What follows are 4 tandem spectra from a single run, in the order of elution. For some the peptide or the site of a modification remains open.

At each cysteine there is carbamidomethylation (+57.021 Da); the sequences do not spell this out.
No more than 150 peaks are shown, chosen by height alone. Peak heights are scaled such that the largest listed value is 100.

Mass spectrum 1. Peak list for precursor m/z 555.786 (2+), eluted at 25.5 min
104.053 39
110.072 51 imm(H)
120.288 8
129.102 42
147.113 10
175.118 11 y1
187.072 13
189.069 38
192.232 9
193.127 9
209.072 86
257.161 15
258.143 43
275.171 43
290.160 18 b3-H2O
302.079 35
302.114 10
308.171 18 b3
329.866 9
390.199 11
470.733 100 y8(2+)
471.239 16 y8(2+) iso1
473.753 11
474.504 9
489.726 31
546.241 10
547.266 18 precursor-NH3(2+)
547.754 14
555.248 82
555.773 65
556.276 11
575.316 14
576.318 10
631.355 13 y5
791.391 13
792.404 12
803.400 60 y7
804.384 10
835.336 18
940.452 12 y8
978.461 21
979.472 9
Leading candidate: GIHGDLSQQR, 0.90
Calculated mass: 1109.5578 Da
Share of listed intensity explained: 30%
Bonds covered: 4 of 9
Observed mass: 1109.557 Da

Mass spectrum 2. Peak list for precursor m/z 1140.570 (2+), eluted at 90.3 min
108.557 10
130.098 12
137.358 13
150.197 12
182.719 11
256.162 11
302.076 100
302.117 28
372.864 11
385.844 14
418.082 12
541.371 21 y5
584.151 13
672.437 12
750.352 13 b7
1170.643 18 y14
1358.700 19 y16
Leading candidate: GADM(ox)IFVTAGMGGGTGTGAAPIIAK, 0.60 / anything else, 0.40
Observed mass: 2279.125 Da

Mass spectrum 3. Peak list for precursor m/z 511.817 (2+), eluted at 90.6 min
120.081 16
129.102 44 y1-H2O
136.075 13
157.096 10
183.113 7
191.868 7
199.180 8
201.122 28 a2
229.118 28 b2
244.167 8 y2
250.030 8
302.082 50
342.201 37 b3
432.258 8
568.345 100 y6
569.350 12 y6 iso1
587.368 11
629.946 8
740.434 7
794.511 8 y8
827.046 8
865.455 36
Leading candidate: LDLIPGIGPK, 0.90
Calculated mass: 1021.6172 Da
Share of listed intensity explained: 57%
Bonds covered: 4 of 9
Organism: Liquorilactobacillus hordei
Observed mass: 1021.619 Da

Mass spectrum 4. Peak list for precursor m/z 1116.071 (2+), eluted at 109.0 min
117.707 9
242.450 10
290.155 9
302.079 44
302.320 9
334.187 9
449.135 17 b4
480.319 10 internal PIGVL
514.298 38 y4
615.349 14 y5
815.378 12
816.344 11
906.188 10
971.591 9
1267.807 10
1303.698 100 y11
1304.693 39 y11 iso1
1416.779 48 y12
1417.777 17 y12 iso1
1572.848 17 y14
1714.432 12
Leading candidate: ADDM(ox)PIGVLPIDSIYTPIER, 0.90
Calculated mass: 2230.1191 Da
Share of listed intensity explained: 66%
Bonds covered: 6 of 19
Observed mass: 2230.127 Da

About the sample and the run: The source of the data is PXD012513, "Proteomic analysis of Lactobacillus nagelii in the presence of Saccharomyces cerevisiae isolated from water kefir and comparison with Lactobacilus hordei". The sample: organism: Liquorilactobacillus hordei; strain: TMW 1.1822; material: whole culture cells; treatment: none (single culture); time: 10 hour; medium: water kefir medium. Proteins were proteolysed with trypsin. The instrument in this experiment was Q Exactive HF; ions were fragmented by HCD.